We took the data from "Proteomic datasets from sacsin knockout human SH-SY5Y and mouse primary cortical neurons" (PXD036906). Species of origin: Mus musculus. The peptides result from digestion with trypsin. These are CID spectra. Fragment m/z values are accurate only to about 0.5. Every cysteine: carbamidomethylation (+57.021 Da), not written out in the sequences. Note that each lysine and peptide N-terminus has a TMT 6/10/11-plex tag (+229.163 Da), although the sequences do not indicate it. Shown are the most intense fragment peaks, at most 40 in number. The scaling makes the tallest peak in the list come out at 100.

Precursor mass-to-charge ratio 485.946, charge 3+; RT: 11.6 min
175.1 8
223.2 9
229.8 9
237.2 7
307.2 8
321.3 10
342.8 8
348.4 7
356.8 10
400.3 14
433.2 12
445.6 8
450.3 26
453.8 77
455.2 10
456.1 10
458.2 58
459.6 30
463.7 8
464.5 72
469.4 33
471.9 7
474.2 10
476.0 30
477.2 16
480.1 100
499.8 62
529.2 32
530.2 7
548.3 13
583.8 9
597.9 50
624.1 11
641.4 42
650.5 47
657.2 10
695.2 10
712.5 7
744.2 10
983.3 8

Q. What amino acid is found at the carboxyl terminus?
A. The residue is arginine (R).

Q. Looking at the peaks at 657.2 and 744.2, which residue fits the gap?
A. The gap equals 87.0 and corresponds to serine (S), which has a residue mass of 87.0.

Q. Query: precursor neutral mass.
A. From (m/z − 1.00728) × 3 we get 1454.816 Da.

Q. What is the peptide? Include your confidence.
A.
1) RSPAASQAPVSR, probability 99%

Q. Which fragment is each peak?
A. 175.1 y1 | 229.8 y4++ | 237.2 b2++ | 321.3 b4++ | 356.8 b5++ | 400.3 b6++ | 455.2 b2-H2O or b7-H2O++ | 458.2 y4 | 464.5 b7++ | 480.1 precursor-H2O+++ | 499.8 b8++ | 529.2 y5 | 530.2 y5 isotope | 548.3 b9++ | 597.9 b10++ | 624.1 b4-NH3 | 641.4 b11++ or b4 | 657.2 y6 | 695.2 b5-NH3 | 712.5 b5 | 744.2 y7 | 983.3 y10

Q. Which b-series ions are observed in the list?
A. b2, b4, b5, b6, b7, b8, b9 and b10.

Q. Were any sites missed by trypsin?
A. Yes: after R1 (1 in all).